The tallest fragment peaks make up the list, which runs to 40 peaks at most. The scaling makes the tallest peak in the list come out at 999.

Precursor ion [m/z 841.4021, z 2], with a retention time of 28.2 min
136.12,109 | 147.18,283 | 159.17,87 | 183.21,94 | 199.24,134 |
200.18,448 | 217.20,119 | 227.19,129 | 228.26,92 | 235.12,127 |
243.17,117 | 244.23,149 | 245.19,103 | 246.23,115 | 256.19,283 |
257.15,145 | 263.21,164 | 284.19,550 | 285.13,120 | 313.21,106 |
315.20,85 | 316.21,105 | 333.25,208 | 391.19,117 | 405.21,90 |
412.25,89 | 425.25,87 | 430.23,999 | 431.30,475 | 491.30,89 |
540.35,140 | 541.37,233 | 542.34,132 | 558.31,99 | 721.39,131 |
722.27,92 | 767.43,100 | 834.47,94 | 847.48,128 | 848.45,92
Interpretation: FDQNSQQIYQPWK - 0.99
Residues whose order the peaks leave open: F1-D2, N4-Q7
Annotated peaks:
430.23: y3
147.18: y1
333.25: y2
263.21: b2
540.35: y4-H2O
721.39: y5
235.12: a2
391.19: b3
136.12: imm(Y)
316.21: y2-NH3
558.31: y4
834.47: y6
412.25: y3-H2O
159.17: imm(W)
315.20: y2-H2O

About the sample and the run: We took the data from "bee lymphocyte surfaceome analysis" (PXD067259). The sample was prepared from Apis mellifera. The study maps the cell surface proteome (surfaceome) of honey bee hemocytes to catalogue proteins that mediate immune cell interactions. Hemocytes were shaved with trypsin to release surface peptides, which were analysed by shotgun proteomics alongside transcriptomics. The protease here was trypsin. Mass spectrometer: Orbitrap Exploris 240. Fragmentation method: HCD. Fragment tolerance: 0.5 m/z.